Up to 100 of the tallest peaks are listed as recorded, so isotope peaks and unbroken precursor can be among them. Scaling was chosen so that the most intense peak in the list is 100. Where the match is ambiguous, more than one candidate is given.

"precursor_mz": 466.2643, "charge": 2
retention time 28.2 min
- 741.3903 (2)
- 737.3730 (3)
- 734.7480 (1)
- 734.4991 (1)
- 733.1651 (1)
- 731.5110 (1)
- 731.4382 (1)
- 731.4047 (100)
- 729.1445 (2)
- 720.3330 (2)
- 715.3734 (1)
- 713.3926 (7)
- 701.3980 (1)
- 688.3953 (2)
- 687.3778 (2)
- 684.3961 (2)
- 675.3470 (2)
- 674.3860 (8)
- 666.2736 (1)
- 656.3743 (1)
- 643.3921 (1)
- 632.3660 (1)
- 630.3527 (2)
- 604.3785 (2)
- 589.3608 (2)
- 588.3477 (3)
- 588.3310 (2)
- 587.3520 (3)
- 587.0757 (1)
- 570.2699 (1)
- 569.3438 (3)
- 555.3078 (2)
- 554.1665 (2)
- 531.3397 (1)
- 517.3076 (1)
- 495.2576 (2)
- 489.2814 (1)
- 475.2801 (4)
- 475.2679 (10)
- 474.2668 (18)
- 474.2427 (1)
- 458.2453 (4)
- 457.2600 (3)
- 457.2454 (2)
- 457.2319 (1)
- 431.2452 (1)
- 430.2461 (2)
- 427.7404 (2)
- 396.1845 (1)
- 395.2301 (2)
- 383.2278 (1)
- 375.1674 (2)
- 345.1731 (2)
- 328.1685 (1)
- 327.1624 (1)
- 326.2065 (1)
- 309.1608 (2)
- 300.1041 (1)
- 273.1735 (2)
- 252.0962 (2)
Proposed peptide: SLGSLPTTR (50%) or SIGSLPTTR (50%)
The I/L forms fit the peaks equally well.
Observed mass: 930.514 Da
Fragment annotation (best match):
ion	m/z
b4-H2O	327.16
b4	345.17
y4-NH3	457.25
parent-H2O++	457.26
y4	474.27
y4 13C	475.27
b6	555.31
y5-H2O	569.34
y5	587.35
b7	656.37
y6	674.39
y7-H2O	713.39
y7	731.40

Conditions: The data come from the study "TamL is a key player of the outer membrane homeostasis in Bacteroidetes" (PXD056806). Derived from Flavobacterium johnsoniae. Sample details: medium: CYE medium. Protein digestion was performed with trypsin. MS/MS acquired on timsTOF Pro.